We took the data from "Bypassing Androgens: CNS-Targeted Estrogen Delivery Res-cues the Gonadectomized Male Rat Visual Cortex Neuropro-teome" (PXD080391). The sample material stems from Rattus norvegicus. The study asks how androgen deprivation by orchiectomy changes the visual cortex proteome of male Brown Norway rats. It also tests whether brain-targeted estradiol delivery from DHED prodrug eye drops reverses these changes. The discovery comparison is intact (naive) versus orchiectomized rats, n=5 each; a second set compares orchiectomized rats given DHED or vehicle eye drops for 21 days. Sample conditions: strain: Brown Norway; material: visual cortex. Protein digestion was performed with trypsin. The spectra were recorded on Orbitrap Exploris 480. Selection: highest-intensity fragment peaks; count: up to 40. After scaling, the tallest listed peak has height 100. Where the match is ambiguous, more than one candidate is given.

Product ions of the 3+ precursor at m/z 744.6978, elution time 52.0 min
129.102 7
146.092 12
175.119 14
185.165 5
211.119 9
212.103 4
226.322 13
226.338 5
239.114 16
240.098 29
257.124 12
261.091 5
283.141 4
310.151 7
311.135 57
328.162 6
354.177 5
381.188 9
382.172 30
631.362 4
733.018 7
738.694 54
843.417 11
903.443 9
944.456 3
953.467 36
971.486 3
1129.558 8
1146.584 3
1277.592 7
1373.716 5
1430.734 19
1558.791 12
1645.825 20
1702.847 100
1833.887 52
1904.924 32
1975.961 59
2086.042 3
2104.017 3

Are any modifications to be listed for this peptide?
No modification to report.

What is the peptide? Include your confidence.
QQAAMGSQGNLSAEVEQATRR
Confidence in the match: 0.99
Other contenders: nothing close

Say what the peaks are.
175.119 [y1+] | 239.114 [b2-H2O+] | 240.098 [b2-NH3+] | 257.124 [b2+] | 310.151 [b3-H2O+] | 311.135 [b3-NH3+] | 328.162 [b3+] | 381.188 [b4-H2O+] | 382.172 [b4-NH3+] | 631.362 [y5+] | 738.694 [prec-H2O+++] | 843.417 [y16-NH3++] | 944.456 [y18-NH3++] | 971.486 [y8-NH3+] | 1129.558 [y10-NH3+] | 1146.584 [y10+] | 1373.716 [y12+] | 1430.734 [y13+] | 1558.791 [y14+] | 1645.825 [y15+] | 1702.847 [y16+] | 1833.887 [y17+] | 1904.924 [y18+] | 1975.961 [y19+] | 2104.017 [y20+]

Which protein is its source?
V-type proton ATPase subunit G (Atp6v1g2, F7EMR7), residues 59 to 79; number of other genes with the same peptide: 1.

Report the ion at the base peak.
The m/z 1702.847 peak is y16+, meaning the last 16 residues (GSQGNLSAEVEQATRR), charge 1+.

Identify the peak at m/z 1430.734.
m/z 1430.734 is y13+: the last 13 residues (GNLSAEVEQATRR), charge 1+.

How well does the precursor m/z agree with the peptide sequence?
The computed m/z is 744.6977; the error is therefore +0.1 ppm.